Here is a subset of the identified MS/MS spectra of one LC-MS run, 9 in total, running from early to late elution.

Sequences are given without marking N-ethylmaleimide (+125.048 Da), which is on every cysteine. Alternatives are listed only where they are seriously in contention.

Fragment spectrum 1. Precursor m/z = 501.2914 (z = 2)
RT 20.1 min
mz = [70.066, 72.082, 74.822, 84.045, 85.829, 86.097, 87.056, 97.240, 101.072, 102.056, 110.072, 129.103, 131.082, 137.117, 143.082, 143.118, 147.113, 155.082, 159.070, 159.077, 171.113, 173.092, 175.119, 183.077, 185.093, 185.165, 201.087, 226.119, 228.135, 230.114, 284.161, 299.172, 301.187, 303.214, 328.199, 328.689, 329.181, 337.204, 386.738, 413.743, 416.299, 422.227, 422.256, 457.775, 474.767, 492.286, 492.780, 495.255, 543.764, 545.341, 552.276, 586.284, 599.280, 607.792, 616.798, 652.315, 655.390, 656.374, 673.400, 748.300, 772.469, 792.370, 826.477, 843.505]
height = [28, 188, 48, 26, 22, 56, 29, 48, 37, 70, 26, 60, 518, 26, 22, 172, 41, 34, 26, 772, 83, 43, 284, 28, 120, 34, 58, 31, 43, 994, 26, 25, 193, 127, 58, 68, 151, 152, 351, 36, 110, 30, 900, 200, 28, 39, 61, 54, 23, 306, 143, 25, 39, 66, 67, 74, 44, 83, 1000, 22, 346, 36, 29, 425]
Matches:
1) SAAVQELKR, very strong
Ion assignments: y5 (673.400), b3 (230.114), y7++ (422.256), b2 (159.077), a2 (131.082), y7 (843.505), y6++ (386.738), y6 (772.469), y4 (545.341), y1 (175.119), y8++ (457.775), a4 (301.187), immonium V (72.082), internal AV-CO (143.118), y5++ (337.204), b4 (329.181), y2 (303.214), y3 (416.299), internal AV (171.113), y5-NH3 (656.374), immonium E (102.056), y5-NH3++ (328.689), prec-NH3++ (492.780), y5-H2O++ (328.199), immonium L/I (86.097), y5-H2O (655.390), internal VQ (228.135), prec-H2O++ (492.286), immonium Q (101.072), y7-NH3++ (413.743), y7-NH3 (826.477), immonium E-H2O (84.045), b6 (586.284), internal AVQ (299.172), internal AA (143.082)

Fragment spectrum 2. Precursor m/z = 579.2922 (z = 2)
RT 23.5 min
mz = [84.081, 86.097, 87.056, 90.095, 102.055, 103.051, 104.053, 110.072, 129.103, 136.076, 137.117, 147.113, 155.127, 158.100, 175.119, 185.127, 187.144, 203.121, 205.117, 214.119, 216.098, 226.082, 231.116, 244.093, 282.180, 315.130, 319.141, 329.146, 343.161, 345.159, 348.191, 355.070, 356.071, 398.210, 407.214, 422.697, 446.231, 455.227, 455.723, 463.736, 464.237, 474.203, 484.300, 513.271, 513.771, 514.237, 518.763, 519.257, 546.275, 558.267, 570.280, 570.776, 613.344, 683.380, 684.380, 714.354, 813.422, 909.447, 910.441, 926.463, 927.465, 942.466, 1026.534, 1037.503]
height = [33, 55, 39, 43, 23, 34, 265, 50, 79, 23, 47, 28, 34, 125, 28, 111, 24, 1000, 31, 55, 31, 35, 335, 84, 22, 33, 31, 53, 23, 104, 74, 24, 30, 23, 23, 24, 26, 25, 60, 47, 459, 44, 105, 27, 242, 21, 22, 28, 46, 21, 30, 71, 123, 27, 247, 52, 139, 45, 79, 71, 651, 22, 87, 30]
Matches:
1) MVNGGHLHHR, strong
Source protein: Adenylate cyclase 1 (Adcy1, P32870)
Species: Drosophila melanogaster
Ion assignments: a2 (203.121), y8 (927.465), y8++ (464.237), b2 (231.116), immonium M (104.053), y9++ (513.771), y7 (813.422), b3 (345.159), y9 (1026.534), y8-NH3 (910.441), prec-NH3++ (570.776), y8-NH3++ (455.723), internal VN (214.119), immonium L/I (86.097), immonium H (110.072), immonium N (87.056), y1 (175.119), y7++ (407.214)

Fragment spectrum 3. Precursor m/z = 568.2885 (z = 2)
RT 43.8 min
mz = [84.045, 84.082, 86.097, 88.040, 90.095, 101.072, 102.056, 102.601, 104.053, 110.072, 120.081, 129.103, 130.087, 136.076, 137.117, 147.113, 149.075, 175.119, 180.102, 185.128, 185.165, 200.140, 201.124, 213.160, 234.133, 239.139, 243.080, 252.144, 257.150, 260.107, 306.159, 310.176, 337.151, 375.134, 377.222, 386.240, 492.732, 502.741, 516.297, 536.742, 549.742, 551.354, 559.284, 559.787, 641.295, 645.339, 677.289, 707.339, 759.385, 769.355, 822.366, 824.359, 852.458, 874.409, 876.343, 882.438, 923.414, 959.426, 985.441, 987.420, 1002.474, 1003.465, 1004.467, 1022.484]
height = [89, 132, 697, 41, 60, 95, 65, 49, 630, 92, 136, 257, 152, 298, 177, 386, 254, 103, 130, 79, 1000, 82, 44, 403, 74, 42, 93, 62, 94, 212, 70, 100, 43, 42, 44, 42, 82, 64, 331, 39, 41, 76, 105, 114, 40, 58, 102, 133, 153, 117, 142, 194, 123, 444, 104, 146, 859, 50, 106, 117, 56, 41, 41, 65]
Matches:
1) LVTDSDQMVK, very strong
Ion assignments: a2 (185.165), y8 (923.414), immonium L/I (86.097), immonium M (104.053), b2 (213.160), y1 (147.113), y1-H2O (129.103), y1-NH3 (130.087), y7 (822.366), y6 (707.339), immonium K-NH3 (84.082), prec-H2O++ isotope (559.787), prec-H2O++ (559.284), immonium Q (101.072), immonium Q-NH3 (84.045), y9 (1022.484), y9-H2O++ (502.741), internal VT (201.124), y3 (377.222), immonium D (88.040), y9-H2O (1004.467)
Apparently also in the isolation window: MQDNEPLMR, charge 2, m/z 567.26; its peaks: y1 (175.119), b2 (260.107), y2 (306.159), b3 (375.134), y4 (516.297), y5 (645.339), y6 (759.385), y7 (874.409), y8 (1002.474)

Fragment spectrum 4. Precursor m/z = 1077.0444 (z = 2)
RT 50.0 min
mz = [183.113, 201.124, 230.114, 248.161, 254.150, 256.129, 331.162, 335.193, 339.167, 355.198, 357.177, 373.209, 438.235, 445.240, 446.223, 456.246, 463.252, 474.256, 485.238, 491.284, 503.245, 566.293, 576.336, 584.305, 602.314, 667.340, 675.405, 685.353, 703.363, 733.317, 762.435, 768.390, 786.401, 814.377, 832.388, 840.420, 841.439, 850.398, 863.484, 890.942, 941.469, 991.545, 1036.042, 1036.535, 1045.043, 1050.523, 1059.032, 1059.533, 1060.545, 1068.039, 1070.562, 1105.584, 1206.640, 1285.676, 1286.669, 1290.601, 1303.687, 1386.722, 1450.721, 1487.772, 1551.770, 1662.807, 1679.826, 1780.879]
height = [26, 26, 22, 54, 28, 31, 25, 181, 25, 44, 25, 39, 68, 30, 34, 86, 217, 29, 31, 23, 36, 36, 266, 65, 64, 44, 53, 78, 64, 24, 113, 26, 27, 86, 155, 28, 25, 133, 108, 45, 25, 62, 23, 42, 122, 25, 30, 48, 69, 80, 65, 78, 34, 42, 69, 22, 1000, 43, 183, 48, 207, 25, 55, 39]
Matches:
1) VTATTQTM[Oxidation]PTNQTSVIQSTK, very strong
Ion assignments: y12 (1303.687), y5 (576.336), y4 (463.252), y14 (1551.770), y13 (1450.721), y3 (335.193), b8-H2O (832.388), b8 (850.398), prec-CH4SO++ (1045.043), y7 (762.435), y8 (863.484), b5-H2O (456.246), prec-H2O++ (1068.039), b7-H2O (685.353), y10 (1105.584), y12-NH3 (1286.669), b6-H2O (584.305), b7 (703.363), b6 (602.314), y9 (991.545), y15 (1679.826), y2 (248.161), y6 (675.405), y14-CH4SO (1487.772), y16++ (890.942), b4-H2O (355.198), y13-CH4SO (1386.722), y12-H2O (1285.676), y16 (1780.879), b4 (373.209), y11 (1206.640), y4-NH3 (446.223), y4-H2O (445.240), b5 (474.256), b3-H2O (254.150), y15++ (840.420), b8-CH4SO (786.401), b2 (201.124), b2-H2O (183.113), y17++ (941.469), y15-NH3 (1662.807), internal TTQ (331.162), internal TQ (230.114), b12 (1290.601)

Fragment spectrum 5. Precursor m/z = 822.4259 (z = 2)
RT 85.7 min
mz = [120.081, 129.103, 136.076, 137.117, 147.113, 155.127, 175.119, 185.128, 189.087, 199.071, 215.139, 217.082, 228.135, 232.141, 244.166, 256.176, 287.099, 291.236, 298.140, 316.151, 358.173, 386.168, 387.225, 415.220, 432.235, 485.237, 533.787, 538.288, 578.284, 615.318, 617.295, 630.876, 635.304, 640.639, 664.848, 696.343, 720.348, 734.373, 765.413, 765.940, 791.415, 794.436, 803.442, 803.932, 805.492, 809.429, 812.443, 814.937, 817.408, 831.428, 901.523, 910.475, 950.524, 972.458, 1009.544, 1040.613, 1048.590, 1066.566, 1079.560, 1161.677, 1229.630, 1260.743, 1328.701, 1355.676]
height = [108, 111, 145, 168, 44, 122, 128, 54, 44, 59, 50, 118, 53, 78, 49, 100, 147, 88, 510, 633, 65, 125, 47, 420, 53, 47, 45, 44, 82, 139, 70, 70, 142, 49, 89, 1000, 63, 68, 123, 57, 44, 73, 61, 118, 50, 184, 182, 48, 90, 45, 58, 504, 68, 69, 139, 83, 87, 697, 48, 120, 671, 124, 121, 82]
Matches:
1) DTVVYGVTIPHTEGR, very strong
Source protein: long-chain-fatty-acid--CoA ligase (Fatp1, E1JHE4)
Species: Drosophila melanogaster
Ion assignments: y6 (696.343), y10 (1066.566), y11 (1229.630), b3 (316.151), b3-H2O (298.140), y8 (910.475), b4 (415.220), y7 (809.429), immonium Y (136.076), b6 (635.304), y11++ (615.318), y9 (1009.544), y1 (175.119), y12 (1328.701), b2 (217.082), b8-H2O (817.408), y12++ (664.848), b5 (578.284), y2 (232.141), b6-H2O (617.295), b7 (734.373), b2-H2O (199.071), internal TI (215.139), a4 (387.225), y10++ (533.787), y7-H2O (791.415), a2 (189.087)

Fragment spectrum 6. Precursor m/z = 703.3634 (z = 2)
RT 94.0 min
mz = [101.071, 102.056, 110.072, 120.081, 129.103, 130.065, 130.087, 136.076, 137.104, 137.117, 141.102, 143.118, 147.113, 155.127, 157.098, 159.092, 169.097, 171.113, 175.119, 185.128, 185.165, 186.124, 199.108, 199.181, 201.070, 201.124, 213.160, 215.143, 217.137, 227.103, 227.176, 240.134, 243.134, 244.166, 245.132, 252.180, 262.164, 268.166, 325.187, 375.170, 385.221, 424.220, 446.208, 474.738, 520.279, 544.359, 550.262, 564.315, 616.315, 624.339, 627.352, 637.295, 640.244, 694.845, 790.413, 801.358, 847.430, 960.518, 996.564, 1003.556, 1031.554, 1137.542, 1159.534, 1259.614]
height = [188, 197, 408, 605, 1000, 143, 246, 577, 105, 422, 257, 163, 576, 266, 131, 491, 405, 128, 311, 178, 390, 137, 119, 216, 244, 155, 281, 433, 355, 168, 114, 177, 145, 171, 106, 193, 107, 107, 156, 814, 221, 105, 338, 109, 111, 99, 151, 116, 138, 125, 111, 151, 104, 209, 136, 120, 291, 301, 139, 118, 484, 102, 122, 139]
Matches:
1) RLDEIYGLACK, very strong
Source protein: RE67794p (Dmel\CG7246, Q9W397)
Species: Drosophila melanogaster
Ion assignments: y1-H2O (129.103), y2 (375.170), immonium Y (136.076), y1 (147.113), b9 (1031.554), y3 (446.208), b8 (960.518), b7 (847.430), y1-NH3 (130.087), b3 (385.221), prec-NH3++ (694.845), immonium E (102.056), b2-H2O (252.180), b10 (1259.614), y5 (616.315), b6 (790.413), a9 (1003.556), b5 (627.352), b7++ (424.220)

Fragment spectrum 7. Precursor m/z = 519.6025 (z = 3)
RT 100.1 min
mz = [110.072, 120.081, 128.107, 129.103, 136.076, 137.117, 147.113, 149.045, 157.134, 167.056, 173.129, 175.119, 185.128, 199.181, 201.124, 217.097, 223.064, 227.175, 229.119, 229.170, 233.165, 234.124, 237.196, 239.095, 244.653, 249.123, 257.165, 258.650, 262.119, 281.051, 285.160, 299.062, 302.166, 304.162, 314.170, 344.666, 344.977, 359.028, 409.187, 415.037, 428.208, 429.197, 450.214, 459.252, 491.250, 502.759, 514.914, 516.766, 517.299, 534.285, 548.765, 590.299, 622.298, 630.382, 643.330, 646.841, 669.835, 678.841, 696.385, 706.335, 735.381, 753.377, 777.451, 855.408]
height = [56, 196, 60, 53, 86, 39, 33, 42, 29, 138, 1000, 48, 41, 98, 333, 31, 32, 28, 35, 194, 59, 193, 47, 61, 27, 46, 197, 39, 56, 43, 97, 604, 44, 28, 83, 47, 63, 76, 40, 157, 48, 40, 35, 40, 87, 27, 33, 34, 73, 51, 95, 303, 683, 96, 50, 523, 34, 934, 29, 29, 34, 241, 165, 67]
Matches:
1) SLIFDRDFIM[Oxidation]QR, very strong
Source protein: LD47413p (CG6316, Q8SZY9)
Species: Drosophila melanogaster
Ion assignments: a2 (173.129), y10++ (678.841), y9++ (622.298), y10-CH4SO++ (646.841), b2 (201.124), y9-CH4SO++ (590.299), immonium F (120.081), internal LI-CO (199.181), y8++ (548.765), y7++ (491.250), y1 (175.119), y7-CH4SO++ (459.252), y3 (450.214), y10-H2O++ (669.835), y8-CH4SO++ (516.766), y11++ (735.381), y3-NH3++ (217.097), internal LI (227.175)

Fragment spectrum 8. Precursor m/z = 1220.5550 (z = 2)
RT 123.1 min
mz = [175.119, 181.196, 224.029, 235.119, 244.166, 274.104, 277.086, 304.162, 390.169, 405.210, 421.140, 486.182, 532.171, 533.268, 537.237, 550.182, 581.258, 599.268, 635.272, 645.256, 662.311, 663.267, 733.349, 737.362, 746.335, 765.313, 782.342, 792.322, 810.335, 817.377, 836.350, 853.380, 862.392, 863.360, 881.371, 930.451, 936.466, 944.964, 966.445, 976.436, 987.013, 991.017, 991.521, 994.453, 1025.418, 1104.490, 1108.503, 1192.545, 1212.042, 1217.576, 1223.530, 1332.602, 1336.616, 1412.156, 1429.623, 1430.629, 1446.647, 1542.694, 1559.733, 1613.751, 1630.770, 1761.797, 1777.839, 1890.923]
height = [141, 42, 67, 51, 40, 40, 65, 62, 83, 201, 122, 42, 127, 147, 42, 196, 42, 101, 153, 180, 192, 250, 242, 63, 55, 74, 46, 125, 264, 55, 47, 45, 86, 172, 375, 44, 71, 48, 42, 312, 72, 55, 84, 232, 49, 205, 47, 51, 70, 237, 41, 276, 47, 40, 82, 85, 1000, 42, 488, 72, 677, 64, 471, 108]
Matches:
1) SGEM[Oxidation]ELFAINDLQNEAEQTER, very strong
Source protein: Rho GTPase activating protein at 71E, isoform D (RhoGAP71E, B7Z058)
Species: Drosophila melanogaster
Ion assignments: y12 (1446.647), y14 (1630.770), y13 (1559.733), y15 (1777.839), b8 (881.371), y8 (976.436), y11 (1332.602), b7 (810.335), b6 (663.267), y6 (733.349), y10 (1217.576), b9 (994.453), y9 (1104.490), y3 (405.210), b5 (550.182), y5 (662.311), b6-H2O (645.256), b8-H2O (863.360), a6 (635.272), y4 (533.268), y1 (175.119), b5-H2O (532.171), b7-H2O (792.322), b4 (421.140), y16 (1890.923), b6-CH4SO (599.268), y7 (862.392), y12-NH3 isotope (1430.629), internal M[Oxidation]EL (390.169), y12-NH3 (1429.623), y14-NH3 (1613.751), prec-NH3++ (1212.042), internal EM[Oxidation] (277.086), y2 (304.162), b8-CH4SO (817.377), b7-CH4SO (746.335), b12 (1336.616), b10 (1108.503), a7 (782.342), a8 (853.380), b5-CH4SO (486.182), internal M[Oxidation]ELF (537.237), y13-NH3 (1542.694), b11 (1223.530), b3 (274.104)

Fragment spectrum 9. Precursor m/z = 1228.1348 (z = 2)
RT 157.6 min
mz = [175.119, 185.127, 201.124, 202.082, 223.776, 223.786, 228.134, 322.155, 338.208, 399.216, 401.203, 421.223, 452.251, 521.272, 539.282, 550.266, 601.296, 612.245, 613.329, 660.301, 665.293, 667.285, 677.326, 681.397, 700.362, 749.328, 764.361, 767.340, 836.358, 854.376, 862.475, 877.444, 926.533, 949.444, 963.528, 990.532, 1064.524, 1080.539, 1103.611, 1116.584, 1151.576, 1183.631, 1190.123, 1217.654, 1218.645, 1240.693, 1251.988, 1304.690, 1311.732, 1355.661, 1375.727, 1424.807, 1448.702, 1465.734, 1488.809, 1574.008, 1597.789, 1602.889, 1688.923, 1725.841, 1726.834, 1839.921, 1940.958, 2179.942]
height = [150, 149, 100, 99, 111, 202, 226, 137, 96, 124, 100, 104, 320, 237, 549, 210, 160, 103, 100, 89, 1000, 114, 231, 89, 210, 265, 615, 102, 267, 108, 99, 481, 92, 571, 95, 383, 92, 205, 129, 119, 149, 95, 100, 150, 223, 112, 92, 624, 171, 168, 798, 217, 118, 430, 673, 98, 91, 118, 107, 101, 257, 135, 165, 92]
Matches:
1) [Gln->pyro-Glu]-QILNSCSIIASNLLLVDEVM[Oxidation]R, very strong
Source protein: Chaperonin containing TCP1 subunit 6 (CCT6, Q9VXQ5)
Species: Drosophila melanogaster
Ion assignments: y5 (665.293), y12 (1375.727), y13 (1488.809), y11 (1304.690), y6 (764.361), b8-H2O (949.444), b5 (539.282), y7 (877.444), b13 (1465.734), y8 (990.532), b4 (452.251), b7-H2O (836.358), b6-H2O (749.328), b5-H2O (521.272), internal LN (228.134), y13-CH4SO (1424.807), y4 (550.266), y6-CH4SO (700.362), b9 (1080.539), y12-CH4SO (1311.732), y5-CH4SO (601.296), y1 (175.119), y10 (1217.654), b10 (1151.576), internal IA (185.127), y2 (322.155), y9 (1103.611), b13-NH3 (1448.702), y11-CH4SO (1240.693), b7 (854.376), y15 (1688.923), y3 (421.223), b6 (767.340), internal SI (201.124), internal NS (202.082), b3 (338.208), y8-CH4SO (926.533)

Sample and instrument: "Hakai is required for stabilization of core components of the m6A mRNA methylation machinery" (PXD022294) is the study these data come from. Biological source: Drosophila melanogaster. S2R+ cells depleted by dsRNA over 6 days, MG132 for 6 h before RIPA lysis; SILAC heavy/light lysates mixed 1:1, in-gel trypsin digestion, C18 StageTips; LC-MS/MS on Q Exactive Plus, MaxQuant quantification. Recorded for this sample: strain: S2R+; material: cells; silac mix: Hakai knockdown (heavy) vs lacZ control knockdown (light), forward. Enzymatic digestion was performed using trypsin. Mass spectrometer Q Exactive Plus, fragmentation HCD.